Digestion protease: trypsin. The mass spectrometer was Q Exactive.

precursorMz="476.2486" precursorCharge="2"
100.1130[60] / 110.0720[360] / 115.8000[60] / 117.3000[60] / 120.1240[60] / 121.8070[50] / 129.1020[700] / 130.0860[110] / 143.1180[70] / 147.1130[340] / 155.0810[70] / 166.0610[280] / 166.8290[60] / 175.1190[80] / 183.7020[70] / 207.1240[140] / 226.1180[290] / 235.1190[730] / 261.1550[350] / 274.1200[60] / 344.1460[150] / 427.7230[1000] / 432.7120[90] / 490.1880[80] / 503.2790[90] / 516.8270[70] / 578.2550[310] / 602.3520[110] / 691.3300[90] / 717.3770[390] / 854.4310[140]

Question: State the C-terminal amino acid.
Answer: Lysine (K)

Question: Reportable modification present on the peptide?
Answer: No, none.

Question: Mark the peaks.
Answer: 147.1130 -> y1 +K; 261.1550 -> y2 +N; 503.2790 -> y4 +EI; 602.3520 -> y5 +V; 717.3770 -> y6 +D; 854.4310 -> y7 +H; 427.7230 -> y7++; 235.1190 -> b2 +PH; 578.2550 -> b5 +DVE; 691.3300 -> b6 +I; 129.1020 -> y1-H2O; 130.0860 -> y1-NH3; 207.1240 -> a2; 344.1460 -> int(DVE); 110.0720 -> Imm-H

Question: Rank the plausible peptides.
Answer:
1. PHDVEINK	0.99

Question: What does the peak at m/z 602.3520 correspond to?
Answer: m/z 602.3520 represents y5, namely the last 5 residues (VEINK), charge 1+.